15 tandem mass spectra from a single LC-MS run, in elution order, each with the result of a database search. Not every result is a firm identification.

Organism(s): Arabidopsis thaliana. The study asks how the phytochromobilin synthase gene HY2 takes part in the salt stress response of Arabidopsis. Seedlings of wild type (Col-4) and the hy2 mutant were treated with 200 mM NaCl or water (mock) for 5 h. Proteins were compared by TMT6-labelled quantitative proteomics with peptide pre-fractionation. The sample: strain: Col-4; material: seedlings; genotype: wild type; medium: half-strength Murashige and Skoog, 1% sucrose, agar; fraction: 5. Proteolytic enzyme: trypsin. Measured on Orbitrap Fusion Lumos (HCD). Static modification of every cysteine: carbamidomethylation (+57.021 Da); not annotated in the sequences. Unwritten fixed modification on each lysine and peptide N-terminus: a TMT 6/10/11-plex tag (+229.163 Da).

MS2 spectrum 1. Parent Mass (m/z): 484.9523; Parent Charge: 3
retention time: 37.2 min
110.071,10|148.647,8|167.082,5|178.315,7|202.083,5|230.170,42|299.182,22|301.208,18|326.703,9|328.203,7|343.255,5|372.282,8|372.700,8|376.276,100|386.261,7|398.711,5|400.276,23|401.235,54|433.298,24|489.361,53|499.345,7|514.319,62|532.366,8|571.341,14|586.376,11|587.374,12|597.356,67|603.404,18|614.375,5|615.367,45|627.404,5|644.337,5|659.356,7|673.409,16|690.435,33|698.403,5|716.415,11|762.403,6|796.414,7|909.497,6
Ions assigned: 202.083 (internal SN), 230.170 (cleaved tag), 376.276 (y1), 401.235 (b3), 489.361 (y2), 514.319 (b4), 586.376 (y3-17), 587.374 (a5), 597.356 (b5-18), 603.404 (y3), 615.367 (b5), 673.409 (y4-17), 690.435 (y4), 698.403 (b6-64), 762.403 (b6)
Proposed sequence: GGGLTM[Oxidation]SNLK picked at isotope +1, 0.99

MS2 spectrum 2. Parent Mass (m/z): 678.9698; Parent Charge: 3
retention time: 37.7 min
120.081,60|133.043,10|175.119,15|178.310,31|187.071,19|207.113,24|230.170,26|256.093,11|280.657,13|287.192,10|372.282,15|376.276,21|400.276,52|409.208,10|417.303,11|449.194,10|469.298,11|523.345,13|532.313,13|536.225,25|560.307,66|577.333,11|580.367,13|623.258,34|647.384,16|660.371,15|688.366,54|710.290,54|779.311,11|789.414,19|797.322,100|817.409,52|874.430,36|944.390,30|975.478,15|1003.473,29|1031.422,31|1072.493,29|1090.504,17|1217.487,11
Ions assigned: 120.081 (imm. F), 133.043 (imm. C(cam)), 175.119 (y1), 187.071 (internal EG), 230.170 (cleaved tag), 287.192 (b1), 372.282 (a2), 400.276 (b2), 449.194 (y3), 532.313 (a3), 536.225 (y4), 560.307 (b3), 623.258 (y5), 660.371 (a4), 688.366 (b4), 710.290 (y6), 779.311 (y7-18), 789.414 (a5), 797.322 (y7), 817.409 (b5), 874.430 (b6), 944.390 (y8), 975.478 (a7), 1003.473 (b7), 1031.422 (y9), 1072.493 (b8-18), 1090.504 (b8), 1217.487 (y11)
Proposed sequence: GICQEGESFSSSSCNR picked at isotope +1, 0.99

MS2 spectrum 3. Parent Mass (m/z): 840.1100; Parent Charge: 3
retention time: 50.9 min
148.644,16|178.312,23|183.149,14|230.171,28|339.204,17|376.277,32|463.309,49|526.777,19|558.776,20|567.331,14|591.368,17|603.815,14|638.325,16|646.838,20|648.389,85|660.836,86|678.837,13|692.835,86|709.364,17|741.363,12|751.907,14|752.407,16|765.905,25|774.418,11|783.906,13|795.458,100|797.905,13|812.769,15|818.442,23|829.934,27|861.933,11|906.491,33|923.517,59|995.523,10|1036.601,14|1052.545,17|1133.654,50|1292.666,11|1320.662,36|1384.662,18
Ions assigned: 230.171 (cleaved tag), 339.204 (internal PLQ), 376.277 (y1), 463.309 (y2), 558.776 (b11^2+), 567.331 (y8^2+), 591.368 (y3), 648.389 (y4), 692.835 (b14^2+), 741.363 (b15^2+), 795.458 (y5), 797.905 (b16^2+), 818.442 (precursor-64^3+), 861.933 (b17^2+), 906.491 (y6-17), 923.517 (y6), 995.523 (b10-64), 1036.601 (y7), 1052.545 (b11-64), 1133.654 (y8), 1320.662 (b14-64), 1384.662 (b14)
Proposed sequence: RSGGGM[Oxidation]GGPGGPGNPLQFGQSK picked at isotope +1, 0.65; RSGGGMGGP[Oxidation]GGPGNPLQFGQSK picked at isotope +1, 0.25

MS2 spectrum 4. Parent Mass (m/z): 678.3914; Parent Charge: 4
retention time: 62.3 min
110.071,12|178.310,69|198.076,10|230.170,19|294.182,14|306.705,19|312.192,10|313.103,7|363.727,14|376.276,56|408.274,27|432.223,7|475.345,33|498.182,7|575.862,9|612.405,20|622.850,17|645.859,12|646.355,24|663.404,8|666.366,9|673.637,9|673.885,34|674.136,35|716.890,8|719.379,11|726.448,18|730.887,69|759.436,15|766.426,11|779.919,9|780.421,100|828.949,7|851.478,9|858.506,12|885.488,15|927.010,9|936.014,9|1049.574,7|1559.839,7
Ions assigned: 110.071 (imm. H), 230.170 (cleaved tag), 294.182 (internal PIT-18), 306.705 (y3^2+), 312.192 (internal PIT), 363.727 (y4^2+), 376.276 (y1), 408.274 (b3^2+), 475.345 (y2), 575.862 (y8^2+), 612.405 (y3), 622.850 (b7^2+), 666.366 (b8^2+), 673.637 (precursor-18^4+), 673.885 (precursor-17^4+), 674.136 (precursor-17^4+ iso1), 726.448 (y4), 730.887 (b9^2+), 780.421 (b10^2+), 828.949 (b11^2+), 885.488 (b12^2+), 927.010 (b13-18^2+), 936.014 (b13^2+), 1049.574 (b15^2+), 1559.839 (b10)
Proposed sequence: LKDQEGDSEVPITINHVK picked at isotope +1, 0.99

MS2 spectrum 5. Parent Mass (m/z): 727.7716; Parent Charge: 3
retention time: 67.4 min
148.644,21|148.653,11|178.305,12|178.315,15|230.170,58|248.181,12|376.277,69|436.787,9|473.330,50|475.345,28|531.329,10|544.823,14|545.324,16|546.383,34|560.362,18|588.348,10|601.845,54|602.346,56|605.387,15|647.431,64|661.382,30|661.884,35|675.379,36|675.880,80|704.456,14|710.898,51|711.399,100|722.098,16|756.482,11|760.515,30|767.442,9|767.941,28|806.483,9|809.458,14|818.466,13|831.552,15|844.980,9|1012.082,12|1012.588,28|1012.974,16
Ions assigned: 230.170 (cleaved tag), 376.277 (y1), 436.787 (b4^2+), 475.345 (y2), 544.823 (b6^2+), 545.324 (b6^2+ iso1), 546.383 (y3), 601.845 (b7^2+), 602.346 (y9-18^2+), 647.431 (y4), 675.379 (b8^2+), 675.880 (b8^2+ iso1), 710.898 (b9^2+), 711.399 (b9^2+ iso1), 760.515 (y5), 767.442 (b10^2+), 767.941 (b10^2+ iso1), 809.458 (b11-17^2+), 831.552 (y6)
Proposed sequence: VKGESENFAITAVK picked at isotope +1, 0.99

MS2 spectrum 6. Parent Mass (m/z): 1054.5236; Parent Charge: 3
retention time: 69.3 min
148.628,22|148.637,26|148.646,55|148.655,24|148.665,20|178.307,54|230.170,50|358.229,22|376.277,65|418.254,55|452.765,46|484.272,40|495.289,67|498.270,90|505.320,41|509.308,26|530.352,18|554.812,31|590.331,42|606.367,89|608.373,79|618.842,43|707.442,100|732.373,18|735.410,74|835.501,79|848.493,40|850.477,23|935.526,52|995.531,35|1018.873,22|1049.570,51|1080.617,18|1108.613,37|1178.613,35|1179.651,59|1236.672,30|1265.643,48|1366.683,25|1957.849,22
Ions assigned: 230.170 (cleaved tag), 358.229 (b1), 376.277 (y1), 418.254 (b5^2+), 495.289 (b2), 498.270 (b6^2+), 505.320 (y2), 554.812 (b7^2+), 590.331 (b8^2+), 606.367 (y3), 608.373 (b3), 618.842 (b9^2+), 707.442 (b4), 735.410 (y4), 835.501 (b5), 848.493 (y5), 935.526 (y6), 995.531 (b6), 1049.570 (y7), 1080.617 (a7), 1108.613 (b7), 1178.613 (y8), 1179.651 (b8), 1236.672 (b9), 1265.643 (y9), 1366.683 (y10)
Proposed sequence: QHLVQCLAGAENDETSENSLETEK picked at isotope +1, 0.98

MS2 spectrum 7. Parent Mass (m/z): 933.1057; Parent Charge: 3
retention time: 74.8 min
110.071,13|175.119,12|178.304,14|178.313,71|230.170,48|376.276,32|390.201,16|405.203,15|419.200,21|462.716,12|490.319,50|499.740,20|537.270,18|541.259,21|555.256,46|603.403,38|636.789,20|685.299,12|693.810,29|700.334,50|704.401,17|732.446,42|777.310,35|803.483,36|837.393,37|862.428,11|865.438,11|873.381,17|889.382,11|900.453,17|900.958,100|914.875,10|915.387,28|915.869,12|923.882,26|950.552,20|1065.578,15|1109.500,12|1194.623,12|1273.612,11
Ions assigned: 110.071 (imm. H), 230.170 (cleaved tag), 376.276 (y1), 390.201 (b1), 419.200 (b4^2+), 462.716 (b5^2+), 490.319 (y2), 537.270 (b2), 555.256 (b7^2+), 603.403 (y3), 636.789 (b8^2+), 685.299 (b9-17^2+), 693.810 (b9^2+), 700.334 (b3), 732.446 (y4), 803.483 (y5), 837.393 (b4), 914.875 (b13-18^2+), 923.882 (b13^2+), 950.552 (y6), 1065.578 (y7), 1109.500 (b7), 1194.623 (y8)
Proposed sequence: CFYHSGQYNSEEDFAELNK picked at isotope +1, 0.99

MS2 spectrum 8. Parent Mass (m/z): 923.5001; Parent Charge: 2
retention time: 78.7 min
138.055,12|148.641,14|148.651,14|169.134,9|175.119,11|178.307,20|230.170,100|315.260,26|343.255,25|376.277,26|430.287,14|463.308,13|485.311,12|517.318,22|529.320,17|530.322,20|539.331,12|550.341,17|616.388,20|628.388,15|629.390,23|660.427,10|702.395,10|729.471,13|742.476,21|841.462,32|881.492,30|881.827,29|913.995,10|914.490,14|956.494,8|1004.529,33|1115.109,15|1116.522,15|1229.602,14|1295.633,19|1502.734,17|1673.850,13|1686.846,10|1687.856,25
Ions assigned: 230.170 (cleaved tag), 315.260 (a1), 343.255 (b1), 376.277 (y1), 430.287 (b2), 463.308 (y2), 517.318 (b3), 550.341 (y3), 616.388 (b4), 729.471 (b5), 841.462 (y5), 913.995 (precursor-18^2+), 914.490 (precursor-17^2+), 956.494 (y6), 1004.529 (b7), 1116.522 (y7), 1229.602 (y8), 1502.734 (y11)
Proposed sequence: ISSVLCDYQSSK picked at isotope +1, 0.99

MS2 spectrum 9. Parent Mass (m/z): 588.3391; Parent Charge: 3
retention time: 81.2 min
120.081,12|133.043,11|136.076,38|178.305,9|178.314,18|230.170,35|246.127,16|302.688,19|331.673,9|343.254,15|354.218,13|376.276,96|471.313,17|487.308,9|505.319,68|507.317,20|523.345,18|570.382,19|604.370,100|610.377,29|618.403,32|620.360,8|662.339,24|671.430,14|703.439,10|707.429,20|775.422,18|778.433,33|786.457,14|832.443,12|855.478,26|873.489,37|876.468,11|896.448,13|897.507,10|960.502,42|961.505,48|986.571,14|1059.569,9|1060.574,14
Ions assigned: 230.170 (cleaved tag), 302.688 (y3^2+), 343.254 (b1), 376.276 (y1), 507.317 (y2), 604.370 (y3), 662.339 (b4), 703.439 (y4), 775.422 (b5), 832.443 (b6), 960.502 (b7), 961.505 (b7 iso1), 1059.569 (b8), 1060.574 (b8 iso1)
Proposed sequence: LM[Oxidation]GDLGQVVPMK picked at isotope +1, 0.99

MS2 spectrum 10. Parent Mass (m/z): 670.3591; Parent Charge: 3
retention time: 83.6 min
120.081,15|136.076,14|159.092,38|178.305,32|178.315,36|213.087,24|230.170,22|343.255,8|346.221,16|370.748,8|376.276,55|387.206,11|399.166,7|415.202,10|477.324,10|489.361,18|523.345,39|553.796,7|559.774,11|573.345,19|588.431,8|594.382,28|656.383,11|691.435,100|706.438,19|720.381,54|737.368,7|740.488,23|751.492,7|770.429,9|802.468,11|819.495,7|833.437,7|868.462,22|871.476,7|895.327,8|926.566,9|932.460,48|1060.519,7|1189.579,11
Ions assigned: 120.081 (imm. F), 159.092 (imm. W), 213.087 (internal PD), 230.170 (cleaved tag), 343.255 (b1), 346.221 (y4^2+), 376.276 (y1), 399.166 (internal PDW), 523.345 (y2), 573.345 (b3), 594.382 (y3), 656.383 (b4-64), 691.435 (y4), 720.381 (b4), 802.468 (y5-17), 819.495 (y5), 868.462 (b6-64), 932.460 (b6), 1189.579 (b8)
Proposed sequence: ITEM[Oxidation]PDWAQPAFK picked at isotope +1, 0.99

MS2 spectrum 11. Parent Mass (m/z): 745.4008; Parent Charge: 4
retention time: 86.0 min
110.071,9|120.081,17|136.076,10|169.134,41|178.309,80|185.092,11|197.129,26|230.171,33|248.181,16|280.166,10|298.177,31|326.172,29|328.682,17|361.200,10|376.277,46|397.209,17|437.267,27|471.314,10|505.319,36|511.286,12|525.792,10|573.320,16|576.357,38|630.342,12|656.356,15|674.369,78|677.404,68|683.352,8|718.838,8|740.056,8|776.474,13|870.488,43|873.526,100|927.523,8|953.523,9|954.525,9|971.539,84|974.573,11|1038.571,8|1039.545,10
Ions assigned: 120.081 (imm. F), 169.134 (internal PV-28), 197.129 (internal PV), 230.171 (cleaved tag), 280.166 (y3-17^2+), 298.177 (internal TPV), 326.172 (internal PVE), 376.277 (y1), 397.209 (internal PVEA), 437.267 (y6^2+), 505.319 (y2), 573.320 (b3), 576.357 (y3), 656.356 (b4-18), 674.369 (b4), 677.404 (y4), 776.474 (y5), 870.488 (b6), 873.526 (y6), 953.523 (b7-18), 954.525 (b7-18 iso1), 971.539 (b7), 974.573 (y7)
Proposed sequence: NQTTPVTPVEAAFSTETTPVTAEK picked at isotope +1, 0.90

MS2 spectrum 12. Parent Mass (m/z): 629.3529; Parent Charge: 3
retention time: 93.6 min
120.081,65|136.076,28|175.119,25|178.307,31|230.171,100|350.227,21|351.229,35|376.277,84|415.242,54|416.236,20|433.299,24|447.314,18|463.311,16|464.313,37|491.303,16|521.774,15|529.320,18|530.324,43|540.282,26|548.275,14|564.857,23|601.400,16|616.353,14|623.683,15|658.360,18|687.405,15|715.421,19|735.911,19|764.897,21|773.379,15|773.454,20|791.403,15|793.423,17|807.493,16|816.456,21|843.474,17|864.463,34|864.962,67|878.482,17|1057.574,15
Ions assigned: 120.081 (imm. F), 230.171 (cleaved tag), 376.277 (y1), 416.236 (b2), 623.683 (precursor-17^3+), 735.911 (y12^2+), 793.423 (y13^2+), 807.493 (y5), 843.474 (b7)
Proposed sequence: ADAVGVTVDGLFNK and a sodium ion in place of a proton (+21.982 Da), position not fixed by the fragments, 0.35; anything else, 0.65

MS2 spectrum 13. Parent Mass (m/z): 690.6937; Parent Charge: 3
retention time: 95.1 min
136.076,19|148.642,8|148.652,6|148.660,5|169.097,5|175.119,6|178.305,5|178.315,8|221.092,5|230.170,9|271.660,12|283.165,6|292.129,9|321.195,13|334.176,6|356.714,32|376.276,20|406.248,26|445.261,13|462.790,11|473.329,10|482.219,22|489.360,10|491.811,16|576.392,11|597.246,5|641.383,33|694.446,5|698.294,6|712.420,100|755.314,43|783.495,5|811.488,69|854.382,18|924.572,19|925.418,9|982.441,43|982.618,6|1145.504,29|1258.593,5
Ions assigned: 136.076 (imm. Y), 175.119 (y1), 221.092 (internal YG), 230.170 (cleaved tag), 292.129 (internal YGA), 334.176 (internal LYG), 445.261 (b3), 482.219 (y3), 597.246 (y4), 641.383 (b5), 698.294 (y5), 712.420 (b6), 755.314 (y6), 783.495 (a7), 811.488 (b7), 854.382 (y7), 924.572 (b8), 925.418 (y8), 982.441 (y9), 1145.504 (y10), 1258.593 (y11)
Proposed sequence: AGSPVAVLYGAVGTDCFR picked at isotope +1, 0.99

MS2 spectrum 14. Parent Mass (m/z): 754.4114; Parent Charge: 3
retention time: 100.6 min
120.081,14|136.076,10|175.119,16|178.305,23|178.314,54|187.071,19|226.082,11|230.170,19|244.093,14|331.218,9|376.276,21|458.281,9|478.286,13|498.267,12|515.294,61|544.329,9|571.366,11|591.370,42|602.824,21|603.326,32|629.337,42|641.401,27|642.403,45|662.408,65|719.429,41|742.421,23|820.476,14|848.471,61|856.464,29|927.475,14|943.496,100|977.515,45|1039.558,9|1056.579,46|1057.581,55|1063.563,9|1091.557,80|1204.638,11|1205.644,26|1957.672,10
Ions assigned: 120.081 (imm. F), 175.119 (y1), 187.071 (internal GE), 226.082 (internal EN-18), 230.170 (cleaved tag), 244.093 (internal EN), 331.218 (b1), 478.286 (b2), 498.267 (y5-17), 515.294 (y5), 591.370 (b3), 629.337 (y6), 662.408 (b4), 719.429 (b5), 742.421 (y7), 820.476 (a6), 848.471 (b6), 856.464 (y8), 943.496 (y9), 977.515 (b7), 1039.558 (y10-17), 1056.579 (y10), 1057.581 (y10 iso1), 1063.563 (a8), 1091.557 (b8), 1204.638 (b9), 1205.644 (b9 iso1)
Proposed sequence: TFLAGEENLLSNLNPAATR picked at isotope +1, 0.99

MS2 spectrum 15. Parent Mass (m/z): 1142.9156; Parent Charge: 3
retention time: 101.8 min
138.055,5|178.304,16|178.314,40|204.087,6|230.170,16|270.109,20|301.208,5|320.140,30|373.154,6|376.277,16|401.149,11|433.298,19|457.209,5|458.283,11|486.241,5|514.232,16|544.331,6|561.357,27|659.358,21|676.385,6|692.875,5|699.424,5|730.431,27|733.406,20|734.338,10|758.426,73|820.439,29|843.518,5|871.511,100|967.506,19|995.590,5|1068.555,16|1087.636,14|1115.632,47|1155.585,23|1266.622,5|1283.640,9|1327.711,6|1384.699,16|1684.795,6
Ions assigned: 230.170 (cleaved tag), 270.109 (internal PDG), 376.277 (y1), 401.149 (internal PDGM), 433.298 (y2), 457.209 (internal PFPD), 458.283 (b2), 514.232 (internal PFPDG), 544.331 (y3-17), 561.357 (y3), 659.358 (b5), 676.385 (y4), 730.431 (a6), 733.406 (y5), 758.426 (b6), 820.439 (y6), 843.518 (a7), 871.511 (b7), 967.506 (y7), 1068.555 (y8), 1087.636 (a9), 1115.632 (b9), 1155.585 (y9), 1266.622 (y10-17), 1283.640 (y10), 1327.711 (b11), 1384.699 (y11), 1684.795 (y14)
Proposed sequence: LDSGGVLPFPDGMLIN[Deamidated]GQTQSTFSGDQGK picked at isotope +1, 0.85; anything else, 0.15